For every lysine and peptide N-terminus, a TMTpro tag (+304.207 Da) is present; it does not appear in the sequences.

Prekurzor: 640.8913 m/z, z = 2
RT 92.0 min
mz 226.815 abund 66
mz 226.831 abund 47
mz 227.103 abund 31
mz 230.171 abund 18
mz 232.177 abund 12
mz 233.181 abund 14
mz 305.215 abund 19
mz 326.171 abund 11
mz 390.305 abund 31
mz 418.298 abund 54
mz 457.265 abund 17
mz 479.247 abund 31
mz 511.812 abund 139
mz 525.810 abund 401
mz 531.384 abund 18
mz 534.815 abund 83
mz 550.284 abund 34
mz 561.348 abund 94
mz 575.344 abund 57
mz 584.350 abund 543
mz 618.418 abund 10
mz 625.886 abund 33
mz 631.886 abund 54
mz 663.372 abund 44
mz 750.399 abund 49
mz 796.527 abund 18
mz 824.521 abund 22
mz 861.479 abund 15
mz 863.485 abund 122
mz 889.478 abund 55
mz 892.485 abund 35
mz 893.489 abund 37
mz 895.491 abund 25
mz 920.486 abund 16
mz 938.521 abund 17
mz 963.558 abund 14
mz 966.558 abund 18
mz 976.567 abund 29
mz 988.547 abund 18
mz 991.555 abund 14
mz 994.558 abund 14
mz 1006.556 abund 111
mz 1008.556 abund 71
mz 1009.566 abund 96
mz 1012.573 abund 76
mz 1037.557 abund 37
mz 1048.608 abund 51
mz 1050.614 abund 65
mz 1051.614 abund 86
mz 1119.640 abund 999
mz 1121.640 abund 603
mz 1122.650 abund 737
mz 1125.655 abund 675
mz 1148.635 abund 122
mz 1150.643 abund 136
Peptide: IISLAPEVL with a sodium ion in place of a proton (+21.982 Da) (unlocalised), 40% / another sequence or form, 60%
Observed mass: 1279.768 Da
Explained peaks:
305.215: intact tag
390.305: a1+
418.298: b1+
479.247: y4+
531.384: b2+
550.284: y5+
618.418: b3+
631.886: precursor-H2O++
663.372: y6+
750.399: y7+
863.485: y8+
1050.614: b7+

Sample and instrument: The protein sample was treated with trypsin for digestion. The instrument was Orbitrap Fusion Lumos.